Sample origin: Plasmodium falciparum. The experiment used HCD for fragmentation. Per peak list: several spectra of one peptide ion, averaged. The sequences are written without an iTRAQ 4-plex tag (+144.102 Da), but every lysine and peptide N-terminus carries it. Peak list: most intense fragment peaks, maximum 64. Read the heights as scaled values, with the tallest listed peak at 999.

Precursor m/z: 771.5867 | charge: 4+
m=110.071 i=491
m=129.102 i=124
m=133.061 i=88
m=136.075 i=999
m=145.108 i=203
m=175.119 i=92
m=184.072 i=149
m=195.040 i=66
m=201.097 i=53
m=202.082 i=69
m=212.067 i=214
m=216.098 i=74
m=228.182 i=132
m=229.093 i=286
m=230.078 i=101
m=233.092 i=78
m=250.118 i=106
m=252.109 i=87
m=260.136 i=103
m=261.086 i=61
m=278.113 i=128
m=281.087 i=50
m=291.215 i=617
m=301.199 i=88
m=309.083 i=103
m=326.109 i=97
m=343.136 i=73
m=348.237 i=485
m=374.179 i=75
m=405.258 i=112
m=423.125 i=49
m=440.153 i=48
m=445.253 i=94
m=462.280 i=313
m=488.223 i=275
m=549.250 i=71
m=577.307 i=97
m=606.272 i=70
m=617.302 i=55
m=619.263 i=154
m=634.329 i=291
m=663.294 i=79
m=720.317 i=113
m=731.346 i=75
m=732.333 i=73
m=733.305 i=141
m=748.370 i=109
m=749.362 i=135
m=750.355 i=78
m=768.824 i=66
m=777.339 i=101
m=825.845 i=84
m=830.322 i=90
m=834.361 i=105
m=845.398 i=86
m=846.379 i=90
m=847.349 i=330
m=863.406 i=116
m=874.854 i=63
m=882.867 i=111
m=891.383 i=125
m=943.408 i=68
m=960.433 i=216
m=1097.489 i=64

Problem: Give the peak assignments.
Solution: imm Y (136.075), y1 (291.215), imm H (110.071), y2 (348.237), b6 (847.349), y3 (462.280), y5 (634.329), int NN (229.093), b3 (488.223), b7 (960.433), whole tag (145.108), b4 (619.263), b5 (733.305), int NY (278.113), b14^2 (891.383), b11^2 (720.317), b14-NH3^2 (882.867), y6 (748.370), int NY-CO (250.118), b13^2 (834.361), b1 (260.136), b12^2 (777.339), int DN (230.078), y4 (577.307), y3-NH3 (445.253), b6-NH3 (830.322), int HN (252.109), b13-NH3^2 (825.845), b10^2 (663.294), b2 (374.179), y6-NH3 (731.346), int NNN (343.136), b8^2 (549.250), b9^2 (606.272), int DN-CO (202.082), b7-NH3 (943.408), b12-NH3^2 (768.824), b8 (1097.489), y5-NH3 (617.302), int NN-CO (201.097)

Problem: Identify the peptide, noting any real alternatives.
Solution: DNNMNNIHNNNNNNYNYNNGDNGK, 99%